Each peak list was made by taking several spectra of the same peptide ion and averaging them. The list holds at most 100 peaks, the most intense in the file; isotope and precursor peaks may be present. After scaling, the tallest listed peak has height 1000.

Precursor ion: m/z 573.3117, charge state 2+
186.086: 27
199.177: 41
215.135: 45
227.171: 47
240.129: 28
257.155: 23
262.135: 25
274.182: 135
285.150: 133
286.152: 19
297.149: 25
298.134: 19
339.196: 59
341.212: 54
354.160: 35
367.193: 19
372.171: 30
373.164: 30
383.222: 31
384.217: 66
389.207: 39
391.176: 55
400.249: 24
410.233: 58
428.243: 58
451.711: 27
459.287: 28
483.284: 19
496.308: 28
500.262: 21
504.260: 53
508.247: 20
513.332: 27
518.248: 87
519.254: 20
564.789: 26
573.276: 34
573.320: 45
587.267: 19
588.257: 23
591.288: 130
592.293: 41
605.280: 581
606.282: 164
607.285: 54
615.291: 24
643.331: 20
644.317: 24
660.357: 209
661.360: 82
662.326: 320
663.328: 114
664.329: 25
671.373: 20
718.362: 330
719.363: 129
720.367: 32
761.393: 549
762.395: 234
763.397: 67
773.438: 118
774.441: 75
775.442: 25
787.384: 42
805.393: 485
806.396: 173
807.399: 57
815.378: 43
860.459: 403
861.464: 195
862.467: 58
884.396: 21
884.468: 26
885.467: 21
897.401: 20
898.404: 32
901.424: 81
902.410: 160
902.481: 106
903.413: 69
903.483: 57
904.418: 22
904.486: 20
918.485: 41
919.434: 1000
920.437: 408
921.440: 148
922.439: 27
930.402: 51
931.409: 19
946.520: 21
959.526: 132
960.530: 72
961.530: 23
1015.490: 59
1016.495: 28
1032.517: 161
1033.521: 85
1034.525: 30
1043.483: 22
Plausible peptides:
1. LLNSLSEDVR (near certain, 99%)
Calculated monoisotopic mass: 1144.6088 Da
Matched intensity: 54%
Residues the ladder does not order: V9-R10
Annotated peaks:
| m/z | ion |
|---|---|
| 199.177 | a2 |
| 227.171 | b2 |
| 257.155 | y2-NH3 |
| 274.182 | y2 |
| 341.212 | b3 |
| 389.207 | y3 |
| 400.249 | a4 |
| 410.233 | b4-H2O |
| 428.243 | b4 |
| 451.711 | y8-NH3++ |
| 508.247 | y9-NH3++ |
| 518.248 | y4 |
| 519.254 | y4 M+1 |
| 564.789 | parent-NH3++ |
| 587.267 | y5-H2O |
| 588.257 | y5-NH3 |
| 605.280 | y5 |
| 606.282 | y5 M+1 |
| 607.285 | y5 M+2 |
| 718.362 | y6 |
| 719.363 | y6 M+1 |
| 720.367 | y6 M+2 |
| 787.384 | y7-H2O |
| 805.393 | y7 |
| 806.396 | y7 M+1 |
| 807.399 | y7 M+2 |
| 901.424 | y8-H2O |
| 902.410 | y8-NH3 |
| 903.413 | y8-NH3 M+1 |
| 904.418 | y8-NH3 M+2 |
| 919.434 | y8 |
| 920.437 | y8 M+1 |
| 921.440 | y8 M+2 |
| 922.439 | y8 M+3 |
| 1015.490 | y9-NH3 |
| 1016.495 | y9-NH3 M+1 |
| 1032.517 | y9 |
| 1033.521 | y9 M+1 |
| 1034.525 | y9 M+2 |

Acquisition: The analysed material came from Zea mays. Frag. method: CID.